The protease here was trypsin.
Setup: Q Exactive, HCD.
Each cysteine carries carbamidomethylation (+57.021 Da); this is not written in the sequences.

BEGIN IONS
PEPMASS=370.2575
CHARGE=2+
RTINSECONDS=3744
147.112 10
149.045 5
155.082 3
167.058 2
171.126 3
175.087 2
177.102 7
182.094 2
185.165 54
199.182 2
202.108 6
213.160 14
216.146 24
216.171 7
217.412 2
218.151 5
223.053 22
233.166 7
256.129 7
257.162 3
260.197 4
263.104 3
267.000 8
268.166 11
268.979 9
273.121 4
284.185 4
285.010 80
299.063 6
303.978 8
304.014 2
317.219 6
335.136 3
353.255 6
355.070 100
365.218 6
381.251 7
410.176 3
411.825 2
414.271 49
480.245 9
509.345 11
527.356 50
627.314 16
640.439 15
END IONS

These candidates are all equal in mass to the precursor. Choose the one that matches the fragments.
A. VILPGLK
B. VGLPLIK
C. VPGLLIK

Option: A; peptide: VILPGLK. For the b and y ions, the match counts are 7 for A, 3 for B and 3 for C.

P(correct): 0.99
Matched peaks: 185.17 (a(2)); 527.36 (y(5)); 414.27 (y(4)); 640.44 (y(6)); 213.16 (b(2)); 268.17 (int LPG); 147.11 (y(1)); 381.25 (int ILPG); 317.22 (y(3)); 260.20 (y(2))